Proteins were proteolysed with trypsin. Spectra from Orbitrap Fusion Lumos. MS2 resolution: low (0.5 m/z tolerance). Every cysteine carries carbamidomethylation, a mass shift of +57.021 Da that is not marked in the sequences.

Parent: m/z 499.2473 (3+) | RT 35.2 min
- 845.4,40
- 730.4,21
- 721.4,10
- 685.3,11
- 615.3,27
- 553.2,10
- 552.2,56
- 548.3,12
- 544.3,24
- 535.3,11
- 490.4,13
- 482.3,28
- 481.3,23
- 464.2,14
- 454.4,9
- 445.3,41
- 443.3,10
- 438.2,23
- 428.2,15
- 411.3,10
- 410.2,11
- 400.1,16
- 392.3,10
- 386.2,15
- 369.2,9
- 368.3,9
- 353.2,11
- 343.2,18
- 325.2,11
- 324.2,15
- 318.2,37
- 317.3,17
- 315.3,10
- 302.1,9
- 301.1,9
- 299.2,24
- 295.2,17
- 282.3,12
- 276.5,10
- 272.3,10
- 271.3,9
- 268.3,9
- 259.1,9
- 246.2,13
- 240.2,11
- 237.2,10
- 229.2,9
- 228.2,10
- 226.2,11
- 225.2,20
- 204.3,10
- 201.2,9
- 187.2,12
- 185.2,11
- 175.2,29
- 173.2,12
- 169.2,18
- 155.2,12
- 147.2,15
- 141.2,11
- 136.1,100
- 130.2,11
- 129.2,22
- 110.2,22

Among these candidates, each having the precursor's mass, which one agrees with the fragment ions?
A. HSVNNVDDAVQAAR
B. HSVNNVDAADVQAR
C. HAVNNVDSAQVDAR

HSVNNVDDAVQAAR (A).

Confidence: near certain
Fragment annotation:
b5: 552.2
y4: 445.3
y8: 845.4
y1: 175.2
y6: 615.3
y5: 544.3
b4: 438.2
y7: 730.4
b2: 225.2
y3: 317.3
b3: 324.2
y2: 246.2
b5-NH3: 535.3
b5 M+1: 553.2